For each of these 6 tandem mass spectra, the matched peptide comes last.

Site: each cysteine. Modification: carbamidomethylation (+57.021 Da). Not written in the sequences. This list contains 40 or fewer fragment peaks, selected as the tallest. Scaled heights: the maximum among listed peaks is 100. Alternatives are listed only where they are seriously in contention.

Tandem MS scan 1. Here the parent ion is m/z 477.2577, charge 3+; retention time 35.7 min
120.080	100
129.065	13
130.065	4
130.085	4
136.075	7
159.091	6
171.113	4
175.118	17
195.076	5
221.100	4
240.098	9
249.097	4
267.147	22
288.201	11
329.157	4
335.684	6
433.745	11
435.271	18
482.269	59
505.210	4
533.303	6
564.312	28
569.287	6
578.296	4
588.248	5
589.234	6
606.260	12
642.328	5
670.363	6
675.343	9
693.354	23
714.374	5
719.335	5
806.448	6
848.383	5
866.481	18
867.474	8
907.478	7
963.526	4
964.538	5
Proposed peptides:
1) FFATPPVHGTLSR (prob. 90%)
Annotated peaks:
- 175.118: y1+
- 533.303: y5+
- 670.363: y6+
- 335.684: y6++
- 866.481: y8+
- 433.745: y8++
- 963.526: y9+
- 482.269: y9++
- 267.147: a2+
- 120.080: imm(F)

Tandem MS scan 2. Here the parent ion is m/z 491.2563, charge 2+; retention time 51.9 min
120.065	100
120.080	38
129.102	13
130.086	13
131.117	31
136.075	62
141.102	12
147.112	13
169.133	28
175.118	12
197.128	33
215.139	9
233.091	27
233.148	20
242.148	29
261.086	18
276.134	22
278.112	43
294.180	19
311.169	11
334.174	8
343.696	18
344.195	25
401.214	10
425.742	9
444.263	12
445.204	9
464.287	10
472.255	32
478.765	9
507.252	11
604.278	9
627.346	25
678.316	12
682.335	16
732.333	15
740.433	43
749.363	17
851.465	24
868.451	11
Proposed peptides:
1) YNPVFGALT (prob. 98%)
Annotated peaks:
- 120.065: y1+
- 233.148: y2+
- 278.112: b2+
- 678.316: b6+
- 749.363: b7+
- 215.139: y2-H2O+
- 261.086: b2-NH3+
- 604.278: b5-NH3+
- 732.333: b7-NH3+
- 242.148: internal GAL
- 276.134: internal FGA
- 311.169: internal NPV
- 344.195: internal PVF
- 401.214: internal PVFG
- 472.255: internal PVFGA
- 120.080: imm(F)
- 136.075: imm(Y)

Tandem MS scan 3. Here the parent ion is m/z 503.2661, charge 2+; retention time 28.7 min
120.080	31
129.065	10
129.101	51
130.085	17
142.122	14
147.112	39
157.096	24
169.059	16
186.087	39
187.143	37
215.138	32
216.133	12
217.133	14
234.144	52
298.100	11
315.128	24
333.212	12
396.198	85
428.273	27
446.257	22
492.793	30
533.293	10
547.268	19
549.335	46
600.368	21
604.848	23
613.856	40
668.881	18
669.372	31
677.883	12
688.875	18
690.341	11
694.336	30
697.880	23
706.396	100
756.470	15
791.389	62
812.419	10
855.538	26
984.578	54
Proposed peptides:
1) LTPFEAAEK (prob. 99%)
Annotated peaks:
- 147.112: y1+
- 547.268: y5+
- 694.336: y6+
- 791.389: y7+
- 396.198: y7++
- 215.138: b2+
- 129.101: y1-H2O+
- 130.085: y1-NH3+
- 187.143: a2+
- 120.080: imm(F)

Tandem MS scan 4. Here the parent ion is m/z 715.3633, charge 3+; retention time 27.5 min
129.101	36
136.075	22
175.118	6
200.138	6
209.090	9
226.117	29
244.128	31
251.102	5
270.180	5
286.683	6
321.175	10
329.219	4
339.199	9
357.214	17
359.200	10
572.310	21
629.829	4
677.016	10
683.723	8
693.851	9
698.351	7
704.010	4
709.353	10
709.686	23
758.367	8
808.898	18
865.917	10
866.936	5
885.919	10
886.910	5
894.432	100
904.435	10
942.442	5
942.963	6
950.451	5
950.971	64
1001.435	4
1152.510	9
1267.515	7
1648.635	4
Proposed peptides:
1) DKIGNTEQDISAANDQLRR (prob. 99%)
Annotated peaks:
- 175.118: y1+
- 286.683: y4++
- 572.310: y10++
- 629.829: y11++
- 693.851: y12++
- 808.898: y14++
- 865.917: y15++
- 894.432: y16++
- 950.971: y17++
- 677.016: y18+++
- 244.128: b2+
- 357.214: b3+
- 758.367: b7+
- 1001.435: b9+
- 885.919: y16-NH3++
- 942.442: y17-NH3++
- 226.117: b2-H2O+
- 339.199: b3-H2O+
- 329.219: a3+
- 709.353: parent-H2O+++
- 709.686: parent-NH3+++

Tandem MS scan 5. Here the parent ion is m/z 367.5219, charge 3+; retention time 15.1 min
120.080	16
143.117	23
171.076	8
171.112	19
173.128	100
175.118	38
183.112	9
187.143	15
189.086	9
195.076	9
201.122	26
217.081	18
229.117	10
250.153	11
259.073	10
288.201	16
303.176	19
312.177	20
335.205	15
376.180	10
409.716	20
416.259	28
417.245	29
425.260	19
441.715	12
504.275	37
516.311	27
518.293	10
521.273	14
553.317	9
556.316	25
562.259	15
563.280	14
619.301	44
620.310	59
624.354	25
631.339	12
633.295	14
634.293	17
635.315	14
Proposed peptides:
1) SLEM(+15.99)AQLHR (prob. 99%)
Annotated peaks:
- 175.118: y1+
- 312.177: y2+
- 425.260: y3+
- 553.317: y4+
- 624.354: y5+
- 201.122: b2+
- 441.715: y7-H2O++
- 183.112: b2-H2O+
- 173.128: a2+

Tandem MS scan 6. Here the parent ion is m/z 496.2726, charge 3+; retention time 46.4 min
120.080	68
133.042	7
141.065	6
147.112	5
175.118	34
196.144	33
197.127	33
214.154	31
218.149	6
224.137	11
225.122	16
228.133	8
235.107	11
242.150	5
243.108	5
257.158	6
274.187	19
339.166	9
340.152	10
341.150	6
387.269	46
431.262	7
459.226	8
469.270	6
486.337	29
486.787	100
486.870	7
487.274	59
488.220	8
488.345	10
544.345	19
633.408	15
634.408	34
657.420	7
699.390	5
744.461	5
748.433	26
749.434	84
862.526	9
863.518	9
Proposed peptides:
1) QNIICNSLLNVAK (prob. 90%)
Annotated peaks:
- 147.112: y1+
- 218.149: y2+
- 431.262: y4+
- 544.345: y5+
- 657.420: y6+
- 744.461: y7+
- 243.108: b2+
- 469.270: b4+
- 339.166: b3-NH3+
- 133.042: imm(C(cam))

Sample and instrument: Organism(s): Caenorhabditis elegans. Sample conditions: material: embryos; treatment: heat stress (26 °C); extract: GFP-Trap immunoprecipitation. The sample was digested using trypsin. Spectra were recorded on Orbitrap Exploris 480 using HCD fragmentation.